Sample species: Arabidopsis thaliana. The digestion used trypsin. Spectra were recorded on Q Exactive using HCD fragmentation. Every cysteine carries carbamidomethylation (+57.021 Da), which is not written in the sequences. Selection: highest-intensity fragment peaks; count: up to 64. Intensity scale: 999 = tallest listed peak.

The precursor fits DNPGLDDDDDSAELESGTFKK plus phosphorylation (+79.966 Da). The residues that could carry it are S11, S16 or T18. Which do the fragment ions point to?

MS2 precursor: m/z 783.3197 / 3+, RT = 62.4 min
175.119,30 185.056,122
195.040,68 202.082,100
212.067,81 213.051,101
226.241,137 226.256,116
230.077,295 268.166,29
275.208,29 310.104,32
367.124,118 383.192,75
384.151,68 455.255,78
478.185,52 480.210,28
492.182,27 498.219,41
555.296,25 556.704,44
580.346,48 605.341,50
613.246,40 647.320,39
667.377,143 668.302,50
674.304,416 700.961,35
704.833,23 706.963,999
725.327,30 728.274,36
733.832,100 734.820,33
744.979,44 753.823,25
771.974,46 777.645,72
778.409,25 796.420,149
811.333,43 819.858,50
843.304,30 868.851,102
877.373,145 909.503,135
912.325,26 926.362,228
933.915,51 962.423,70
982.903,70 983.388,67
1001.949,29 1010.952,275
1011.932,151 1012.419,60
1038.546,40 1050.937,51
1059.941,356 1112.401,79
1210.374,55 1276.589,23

Modified at S11: DNPGLDDDDDS(ph)AELESGTFKK. The ions y6 at 667.377, y7 at 796.420 and y8 at 909.503 fit S11 and not S16. Looking at y6 at 667.377, y7 at 796.420 and y8 at 909.503, the match is with S11, not with T18.

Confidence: 99%
Matched peaks:
275.208	y2
580.346	y5
667.377	y6
796.420	y7
909.503	y8
455.255	y8++
1038.546	y9
555.296	y10++
1276.589	y11
753.823	y13++
811.333	y14++
868.851	y15++
926.362	y16++
982.903	y17++
1059.941	y19++
706.963	y19+++
744.979	y20+++
230.077	b2
384.151	b4
778.409	y7-H2O
647.320	y12-H3PO4++
704.833	y13-H3PO4++
819.858	y15-H3PO4++
877.373	y16-H3PO4++
933.915	y17-H3PO4++
962.423	y18-H3PO4++
1010.952	y19-H3PO4++
1050.937	y19-H2O++
212.067	b2-H2O
213.051	b2-NH3
310.104	b3-NH3
367.124	b4-NH3
480.210	b5-NH3
202.082	a2
777.645	precursor-NH3+++
268.166	int(PGL)
383.192	int(PGLD)
498.219	int(PGLDD)
613.246	int(PGLDDD)